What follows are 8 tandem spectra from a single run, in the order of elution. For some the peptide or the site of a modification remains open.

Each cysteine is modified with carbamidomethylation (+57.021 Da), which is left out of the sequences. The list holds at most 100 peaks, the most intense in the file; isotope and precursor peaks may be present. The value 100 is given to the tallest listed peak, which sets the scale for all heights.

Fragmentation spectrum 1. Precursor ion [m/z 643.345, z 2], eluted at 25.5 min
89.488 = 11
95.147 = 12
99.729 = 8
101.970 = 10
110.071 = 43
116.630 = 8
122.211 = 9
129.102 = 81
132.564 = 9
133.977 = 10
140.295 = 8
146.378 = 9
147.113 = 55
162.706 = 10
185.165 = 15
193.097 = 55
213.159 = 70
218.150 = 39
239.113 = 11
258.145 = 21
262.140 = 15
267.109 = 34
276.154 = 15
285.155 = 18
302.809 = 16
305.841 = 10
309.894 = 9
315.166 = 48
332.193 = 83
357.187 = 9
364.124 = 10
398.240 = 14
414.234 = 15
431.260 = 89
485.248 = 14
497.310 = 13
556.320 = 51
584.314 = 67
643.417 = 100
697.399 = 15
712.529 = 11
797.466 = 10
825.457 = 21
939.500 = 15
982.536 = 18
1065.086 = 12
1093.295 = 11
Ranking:
1) RAEQVLQNAEK: 0.99
PTMs: none; Bond coverage: 8 of 10; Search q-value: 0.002
Peak annotations:
* 129.102 = y1-H2O
* 584.314 = b5
* 147.113 = y1
* 556.320 = a5
* 825.457 = b7
* 258.145 = y2-H2O
* 276.154 = y2
* 697.399 = b6
* 939.500 = b8
* 485.248 = b4
* 797.466 = a7
* 357.187 = b3

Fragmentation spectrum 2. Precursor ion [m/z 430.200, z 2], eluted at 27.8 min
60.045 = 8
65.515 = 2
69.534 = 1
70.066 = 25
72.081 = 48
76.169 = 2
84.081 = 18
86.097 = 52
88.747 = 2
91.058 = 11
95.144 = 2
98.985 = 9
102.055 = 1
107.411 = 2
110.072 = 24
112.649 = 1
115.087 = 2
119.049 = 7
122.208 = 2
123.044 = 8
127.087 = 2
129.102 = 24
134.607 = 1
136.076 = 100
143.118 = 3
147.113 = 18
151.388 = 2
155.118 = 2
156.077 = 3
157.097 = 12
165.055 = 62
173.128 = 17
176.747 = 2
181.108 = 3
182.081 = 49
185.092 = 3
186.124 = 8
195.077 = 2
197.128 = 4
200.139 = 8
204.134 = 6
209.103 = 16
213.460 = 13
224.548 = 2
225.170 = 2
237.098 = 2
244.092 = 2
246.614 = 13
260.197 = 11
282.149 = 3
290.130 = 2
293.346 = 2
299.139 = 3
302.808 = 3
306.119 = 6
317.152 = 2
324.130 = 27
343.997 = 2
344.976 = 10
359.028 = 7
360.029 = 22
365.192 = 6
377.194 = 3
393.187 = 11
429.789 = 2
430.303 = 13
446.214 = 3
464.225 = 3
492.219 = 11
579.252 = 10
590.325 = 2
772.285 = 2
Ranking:
1) SPAHADVY: 0.60
2) something else: 0.40
Peak annotations:
* 136.076 = imm(Y)
* 182.081 = y1
* 72.081 = imm(V)
* 324.130 = internal-HAD
* 70.066 = imm(P)
* 110.072 = imm(H)
* 157.097 = a2
* 492.219 = internal-PAHAD
* 393.187 = b4
* 579.252 = b6
* 60.045 = a1
* 365.192 = a4
* 185.092 = b2
* 377.194 = internal-PAHA
* 464.225 = b5
* 446.214 = b5-H2O
* 290.130 = b6²⁺

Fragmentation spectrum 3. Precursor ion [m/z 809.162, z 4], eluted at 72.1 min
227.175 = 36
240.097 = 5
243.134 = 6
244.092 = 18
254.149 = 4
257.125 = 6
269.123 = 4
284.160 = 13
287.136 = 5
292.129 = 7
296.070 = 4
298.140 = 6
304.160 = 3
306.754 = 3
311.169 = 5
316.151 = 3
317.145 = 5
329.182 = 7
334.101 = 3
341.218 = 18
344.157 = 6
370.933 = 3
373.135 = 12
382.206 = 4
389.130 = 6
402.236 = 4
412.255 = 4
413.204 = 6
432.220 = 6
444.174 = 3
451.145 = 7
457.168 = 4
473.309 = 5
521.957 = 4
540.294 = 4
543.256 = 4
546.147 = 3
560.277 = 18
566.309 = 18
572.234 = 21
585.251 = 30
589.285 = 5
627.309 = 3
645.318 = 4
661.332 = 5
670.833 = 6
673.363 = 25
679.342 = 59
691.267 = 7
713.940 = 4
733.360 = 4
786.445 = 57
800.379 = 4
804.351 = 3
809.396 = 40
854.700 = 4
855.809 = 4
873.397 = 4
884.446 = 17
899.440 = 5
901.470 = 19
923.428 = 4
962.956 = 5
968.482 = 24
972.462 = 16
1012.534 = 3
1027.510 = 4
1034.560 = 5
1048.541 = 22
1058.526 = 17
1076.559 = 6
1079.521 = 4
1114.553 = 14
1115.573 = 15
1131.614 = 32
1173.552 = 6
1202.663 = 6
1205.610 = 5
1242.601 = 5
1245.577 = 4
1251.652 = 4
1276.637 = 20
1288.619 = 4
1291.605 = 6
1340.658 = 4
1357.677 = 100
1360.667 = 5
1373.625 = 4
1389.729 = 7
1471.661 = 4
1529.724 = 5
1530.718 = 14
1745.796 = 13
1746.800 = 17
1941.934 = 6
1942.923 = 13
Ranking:
1) GLLTSGAQSLVSKPVSEGDPEMFDILQQER isolated at M+2: 0.60
2) something else: 0.40
Peak annotations:
* 786.445 = y6
* 673.363 = y5
* 1048.541 = y8
* 901.470 = y7
* 560.277 = y4
* 884.446 = y7-NH3
* 432.220 = y3
* 1291.605 = y10-NH3
* 287.136 = y2-NH3
* 543.256 = y4-NH3
* 304.160 = y2

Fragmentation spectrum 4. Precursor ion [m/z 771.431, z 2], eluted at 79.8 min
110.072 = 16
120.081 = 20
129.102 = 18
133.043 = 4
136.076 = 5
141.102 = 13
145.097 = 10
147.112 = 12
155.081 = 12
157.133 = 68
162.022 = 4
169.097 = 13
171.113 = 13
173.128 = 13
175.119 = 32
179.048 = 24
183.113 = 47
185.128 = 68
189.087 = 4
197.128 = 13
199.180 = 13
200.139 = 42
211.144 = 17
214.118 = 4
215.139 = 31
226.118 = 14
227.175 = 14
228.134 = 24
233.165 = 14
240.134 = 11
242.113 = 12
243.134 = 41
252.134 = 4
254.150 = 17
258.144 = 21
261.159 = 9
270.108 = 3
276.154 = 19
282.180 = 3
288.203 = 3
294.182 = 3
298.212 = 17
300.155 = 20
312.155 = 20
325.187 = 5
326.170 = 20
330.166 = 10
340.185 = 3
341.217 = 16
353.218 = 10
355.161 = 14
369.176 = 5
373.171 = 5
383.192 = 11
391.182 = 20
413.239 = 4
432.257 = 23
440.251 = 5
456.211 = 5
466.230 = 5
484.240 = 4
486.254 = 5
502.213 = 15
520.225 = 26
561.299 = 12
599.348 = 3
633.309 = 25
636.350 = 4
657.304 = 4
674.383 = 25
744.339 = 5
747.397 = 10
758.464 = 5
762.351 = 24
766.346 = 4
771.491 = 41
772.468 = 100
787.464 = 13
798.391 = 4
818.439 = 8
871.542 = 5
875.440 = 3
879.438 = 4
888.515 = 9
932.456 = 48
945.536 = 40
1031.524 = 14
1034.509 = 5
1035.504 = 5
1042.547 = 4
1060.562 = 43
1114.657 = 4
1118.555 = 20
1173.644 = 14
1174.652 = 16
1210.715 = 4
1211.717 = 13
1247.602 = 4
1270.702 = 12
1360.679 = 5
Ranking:
1) VTAPLDGTILEGVTR: 0.99
PTMs: none; Bond coverage: 10 of 14; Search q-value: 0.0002
Peak annotations:
* 183.113 = b2-H2O
* 1060.562 = y10
* 945.536 = y9
* 175.119 = y1
* 674.383 = y6
* 432.257 = y4
* 258.144 = internal-GVT
* 326.170 = internal-PLD
* 300.155 = internal-LEG
* 254.150 = b3-H2O
* 1174.652 = y11 isotope
* 1173.644 = y11
* 173.128 = a2
* 787.464 = y7
* 1270.702 = y12
* 561.299 = y5
* 383.192 = internal-PLDG
* 240.134 = internal-GVT-H2O
* 888.515 = y8
* 1042.547 = y10-H2O
* 484.240 = internal-PLDGT
* 413.239 = internal-ILEG
* 282.180 = internal-APL

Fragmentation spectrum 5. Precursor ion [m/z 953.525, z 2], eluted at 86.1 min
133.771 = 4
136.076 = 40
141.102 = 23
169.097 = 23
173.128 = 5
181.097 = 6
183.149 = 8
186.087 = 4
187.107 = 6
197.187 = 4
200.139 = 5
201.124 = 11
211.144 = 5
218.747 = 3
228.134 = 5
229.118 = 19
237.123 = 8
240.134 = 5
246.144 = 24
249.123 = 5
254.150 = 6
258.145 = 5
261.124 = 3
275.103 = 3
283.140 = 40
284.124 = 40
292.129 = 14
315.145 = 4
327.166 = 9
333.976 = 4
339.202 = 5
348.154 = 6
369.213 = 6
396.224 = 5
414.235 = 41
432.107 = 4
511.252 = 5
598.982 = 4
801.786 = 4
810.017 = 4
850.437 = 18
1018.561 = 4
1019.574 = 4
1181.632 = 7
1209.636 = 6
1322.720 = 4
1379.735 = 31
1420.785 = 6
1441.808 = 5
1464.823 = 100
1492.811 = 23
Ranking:
1) TTYVTQRPVYLGLPANL: 0.90
PTMs: none; Bond coverage: 7 of 16; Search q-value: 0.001
Peak annotations:
* 1464.823 = a13
* 414.235 = y4
* 283.140 = internal-PAN
* 136.076 = imm(Y)
* 1379.735 = b12
* 246.144 = y2
* 1492.811 = b13
* 229.118 = y2-NH3
* 850.437 = b7
* 1181.632 = a10
* 1209.636 = b10
* 348.154 = b3-H2O
* 1441.808 = y13
* 228.134 = y2-H2O
* 339.202 = internal-GLPA
* 396.224 = y4-H2O
* 1322.720 = b11

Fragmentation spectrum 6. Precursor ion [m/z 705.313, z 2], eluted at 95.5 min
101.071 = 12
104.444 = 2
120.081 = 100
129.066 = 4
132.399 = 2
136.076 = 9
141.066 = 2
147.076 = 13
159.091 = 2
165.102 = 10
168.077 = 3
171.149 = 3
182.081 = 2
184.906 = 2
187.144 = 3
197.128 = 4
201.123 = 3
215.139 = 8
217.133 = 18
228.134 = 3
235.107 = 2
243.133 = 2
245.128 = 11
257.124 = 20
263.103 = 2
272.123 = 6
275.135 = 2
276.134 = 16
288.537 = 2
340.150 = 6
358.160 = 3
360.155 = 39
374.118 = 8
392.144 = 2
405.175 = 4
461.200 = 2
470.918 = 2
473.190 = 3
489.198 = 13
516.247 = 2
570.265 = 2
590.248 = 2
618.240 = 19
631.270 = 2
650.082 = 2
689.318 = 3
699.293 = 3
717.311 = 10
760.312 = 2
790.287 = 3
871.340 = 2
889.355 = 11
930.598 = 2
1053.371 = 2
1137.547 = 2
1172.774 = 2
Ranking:
1) VGDPFDEEVFQGA: 0.95
PTMs: none; Bond coverage: 7 of 12; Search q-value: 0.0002
Peak annotations:
* 120.081 = imm(F)
* 360.155 = internal-DPF
* 257.124 = y3-H2O
* 618.240 = internal-PFDEE
* 489.198 = internal-PFDE
* 147.076 = y2
* 101.071 = imm(Q)
* 889.355 = b8
* 717.311 = internal-PFDEEV
* 374.118 = internal-DEE
* 272.123 = b3
* 340.150 = internal-EEV-H2O
* 405.175 = y4-NH3
* 129.066 = y2-H2O
* 358.160 = internal-EEV
* 473.190 = internal-DEEV
* 631.270 = b6
* 760.312 = b7
* 275.135 = y3
* 871.340 = b8-H2O
* 392.144 = internal-FDE
* 516.247 = b5

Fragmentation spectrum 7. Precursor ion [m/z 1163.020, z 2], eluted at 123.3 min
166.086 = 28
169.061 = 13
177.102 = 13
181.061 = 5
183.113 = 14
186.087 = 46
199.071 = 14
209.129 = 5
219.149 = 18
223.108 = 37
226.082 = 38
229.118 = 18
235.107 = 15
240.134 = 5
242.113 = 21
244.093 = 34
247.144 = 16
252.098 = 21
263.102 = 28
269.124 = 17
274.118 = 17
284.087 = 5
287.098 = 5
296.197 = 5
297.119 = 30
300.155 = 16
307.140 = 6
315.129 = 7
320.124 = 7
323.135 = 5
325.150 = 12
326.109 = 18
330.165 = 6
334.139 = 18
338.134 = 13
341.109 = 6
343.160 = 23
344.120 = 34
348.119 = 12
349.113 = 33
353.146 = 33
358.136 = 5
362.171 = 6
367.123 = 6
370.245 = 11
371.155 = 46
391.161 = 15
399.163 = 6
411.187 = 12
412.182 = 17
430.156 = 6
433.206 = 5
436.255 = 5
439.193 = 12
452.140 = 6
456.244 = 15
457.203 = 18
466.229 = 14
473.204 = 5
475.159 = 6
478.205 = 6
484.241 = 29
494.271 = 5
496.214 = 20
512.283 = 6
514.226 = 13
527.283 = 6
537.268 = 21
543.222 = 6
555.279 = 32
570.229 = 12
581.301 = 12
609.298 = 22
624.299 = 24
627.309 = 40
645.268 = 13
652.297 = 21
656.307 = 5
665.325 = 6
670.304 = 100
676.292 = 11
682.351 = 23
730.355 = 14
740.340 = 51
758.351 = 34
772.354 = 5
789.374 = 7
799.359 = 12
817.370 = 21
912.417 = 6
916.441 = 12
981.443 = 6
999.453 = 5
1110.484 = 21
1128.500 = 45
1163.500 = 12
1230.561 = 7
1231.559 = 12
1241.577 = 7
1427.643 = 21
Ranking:
1) LGLGGGGDMPGSELADFVENADGF: 0.90
PTMs: none; Bond coverage: 11 of 23; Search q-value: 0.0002
Peak annotations:
* 740.340 = b9-H2O
* 371.155 = internal-PGSE
* 1128.500 = b13
* 627.309 = b8
* 223.108 = y2
* 244.093 = internal-ADG
* 758.351 = b9
* 555.279 = internal-PGSELA
* 297.119 = internal-ENA-H2O
* 484.241 = internal-PGSEL
* 166.086 = y1
* 343.160 = internal-VEN
* 609.298 = b8-H2O
* 1427.643 = b16
* 1110.484 = b13-H2O
* 242.113 = internal-PGS
* 334.139 = internal-ADF
* 300.155 = internal-LAD
* 391.161 = y4-H2O
* 730.355 = a9
* 338.134 = y3
* 325.150 = internal-VEN-H2O
* 320.124 = y3-H2O
* 315.129 = internal-ENA
* 1241.577 = b14
* 512.283 = b7
* 912.417 = b11
* 430.156 = internal-ENAD
* 362.171 = internal-DFV
* 981.443 = b12-H2O
* 330.165 = internal-SEL
* 358.136 = internal-NADG
* 433.206 = internal-ADFV
* 287.098 = internal-GGGD
* 494.271 = b7-H2O
* 999.453 = b12

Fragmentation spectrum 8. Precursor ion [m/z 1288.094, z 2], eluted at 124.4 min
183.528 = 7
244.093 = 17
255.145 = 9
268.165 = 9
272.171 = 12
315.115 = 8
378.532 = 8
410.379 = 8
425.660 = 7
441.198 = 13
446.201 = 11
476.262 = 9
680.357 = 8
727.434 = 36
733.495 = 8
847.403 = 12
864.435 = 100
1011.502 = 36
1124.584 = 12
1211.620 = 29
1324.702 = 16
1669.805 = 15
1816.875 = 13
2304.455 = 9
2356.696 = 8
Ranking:
1) ETLDDWFDNDLSLFPSGFGFPR: 0.90
PTMs: none; Bond coverage: 8 of 21; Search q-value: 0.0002
Peak annotations:
* 864.435 = y8
* 1011.502 = y9
* 1211.620 = y11
* 1324.702 = y12
* 441.198 = b4-H2O
* 272.171 = y2
* 1124.584 = y10
* 847.403 = y8-NH3
* 446.201 = internal-PSGFG
* 476.262 = y4
* 255.145 = y2-NH3
* 680.357 = y6

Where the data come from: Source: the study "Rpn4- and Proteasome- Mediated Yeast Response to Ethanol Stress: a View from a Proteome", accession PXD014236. The sample material stems from Saccharomyces cerevisiae. Baker's yeast strains (wild type, RPN4 deletion, and reduced-proteasome PRE1 promoter mutant) were exposed briefly to ethanol. The proteomes were compared to see how the ubiquitin-proteasome system and Rpn4 shape the ethanol stress response. Recorded for this sample: medium: YPD. The protein sample was treated with trypsin for digestion. Acquired on Q Exactive HF.